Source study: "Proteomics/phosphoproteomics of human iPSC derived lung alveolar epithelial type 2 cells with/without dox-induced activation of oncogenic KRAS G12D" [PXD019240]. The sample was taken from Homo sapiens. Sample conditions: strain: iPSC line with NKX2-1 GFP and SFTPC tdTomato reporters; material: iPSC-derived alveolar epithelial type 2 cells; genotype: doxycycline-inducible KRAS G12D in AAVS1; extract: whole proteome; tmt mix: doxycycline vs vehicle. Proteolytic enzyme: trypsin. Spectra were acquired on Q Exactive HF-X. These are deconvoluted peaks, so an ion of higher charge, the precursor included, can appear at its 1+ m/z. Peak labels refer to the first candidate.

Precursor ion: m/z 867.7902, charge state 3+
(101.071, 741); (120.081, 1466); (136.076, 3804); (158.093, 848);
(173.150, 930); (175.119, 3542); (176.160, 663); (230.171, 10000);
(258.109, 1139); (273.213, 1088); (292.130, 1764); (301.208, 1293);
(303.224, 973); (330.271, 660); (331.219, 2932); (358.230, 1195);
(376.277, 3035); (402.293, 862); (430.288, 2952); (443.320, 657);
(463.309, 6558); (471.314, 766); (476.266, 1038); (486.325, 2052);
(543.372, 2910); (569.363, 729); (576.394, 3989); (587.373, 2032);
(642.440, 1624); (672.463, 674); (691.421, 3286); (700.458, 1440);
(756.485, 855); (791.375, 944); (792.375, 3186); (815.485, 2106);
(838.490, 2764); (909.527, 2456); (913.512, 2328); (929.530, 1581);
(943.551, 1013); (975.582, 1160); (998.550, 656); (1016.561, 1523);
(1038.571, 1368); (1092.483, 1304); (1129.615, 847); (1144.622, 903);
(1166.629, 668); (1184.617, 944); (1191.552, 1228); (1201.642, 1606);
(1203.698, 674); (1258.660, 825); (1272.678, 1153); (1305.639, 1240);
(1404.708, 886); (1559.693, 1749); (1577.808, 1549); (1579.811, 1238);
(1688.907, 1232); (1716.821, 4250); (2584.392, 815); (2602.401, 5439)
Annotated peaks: {"101.07": "imm Q", "120.08": "imm F", "136.08": "imm Y", "230.17": "intact tag", "292.13": "int. GAY", "330.27": "a(1)+", "376.28": "y(1)+", "463.31": "y(2)+", "486.33": "b(2)+", "569.36": "b(3)-H2O+", "576.39": "y(3)+", "587.37": "b(3)+", "672.46": "a(4)+", "691.42": "y(4)+", "700.46": "b(4)+", "815.49": "b(5)+", "838.49": "y(5)+", "909.53": "y(6)+", "929.53": "b(6)+", "998.55": "b(7)-H2O+", "1016.56": "b(7)+", "1038.57": "y(7)+", "1144.62": "b(8)+", "1166.63": "y(8)+", "1184.62": "b(9)-NH3+", "1201.64": "b(9)+", "1272.68": "b(10)+"}
Match: K(+229.16)QTIDNSQGAYQEAFDISK(+229.16)
Chance of being right: 0.99
Other contenders: none found
Modifications: a TMT 6/10/11-plex tag on K1 and a TMT 6/10/11-plex tag on K19
Formula: C108[13C]8H183N27[15N]2O38
Calculated mass: 2600.3488 Da
Error: -0.0 ppm
Explained intensity: 51%
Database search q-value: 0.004
Protein match: 14-3-3 protein theta (YWHAQ, P27348)
Observed mass: 2600.349 Da
Residues the ladder does not order: K1-Q2